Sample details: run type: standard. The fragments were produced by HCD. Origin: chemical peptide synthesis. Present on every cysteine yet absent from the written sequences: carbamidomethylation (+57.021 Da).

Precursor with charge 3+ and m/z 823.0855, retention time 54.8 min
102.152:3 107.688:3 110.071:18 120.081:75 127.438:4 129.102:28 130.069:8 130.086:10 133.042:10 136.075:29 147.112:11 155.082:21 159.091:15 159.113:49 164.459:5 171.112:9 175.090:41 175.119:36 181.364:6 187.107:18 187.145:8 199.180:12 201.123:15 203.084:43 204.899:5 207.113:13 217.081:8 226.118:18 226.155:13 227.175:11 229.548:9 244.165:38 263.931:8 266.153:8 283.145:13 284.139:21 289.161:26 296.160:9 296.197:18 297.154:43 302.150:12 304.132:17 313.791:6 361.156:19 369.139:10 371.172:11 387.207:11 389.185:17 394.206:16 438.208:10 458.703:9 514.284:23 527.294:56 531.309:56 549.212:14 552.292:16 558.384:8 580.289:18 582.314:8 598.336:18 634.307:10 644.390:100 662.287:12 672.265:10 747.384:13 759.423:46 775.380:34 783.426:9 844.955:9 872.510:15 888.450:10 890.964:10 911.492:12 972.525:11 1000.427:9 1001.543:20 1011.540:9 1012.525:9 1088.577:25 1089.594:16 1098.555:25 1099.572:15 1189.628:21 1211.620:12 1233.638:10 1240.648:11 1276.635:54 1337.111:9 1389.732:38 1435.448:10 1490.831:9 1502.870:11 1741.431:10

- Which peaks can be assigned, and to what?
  [(175.119, "y1"), (531.309, "y4"), (266.153, "y4 2+"), (644.390, "y5"), (759.423, "y6"), (872.510, "y7"), (1001.543, "y8"), (1088.577, "y9"), (1189.628, "y10"), (1276.635, "y11"), (1389.732, "y12"), (203.084, "b2"), (304.132, "b3"), (514.284, "y4-NH3"), (175.090, "a2"), (302.150, "internal-PGF"), (361.156, "internal-SCL"), (387.207, "internal-CLL"), (389.185, "internal-PGFS"), (549.212, "internal-PGFSC"), (120.081, "F immonium"), (133.042, "C(cam) immonium")]

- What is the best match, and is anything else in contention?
  MATPGFSCLLLSTSEIDLPMKR, confident

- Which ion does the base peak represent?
  The ion y5 gives the peak at m/z 644.390; it corresponds to the last 5 residues (LPMKR), charge 1+.

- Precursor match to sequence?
  Calculation gives m/z 823.0846, hence an error of +1.1 ppm.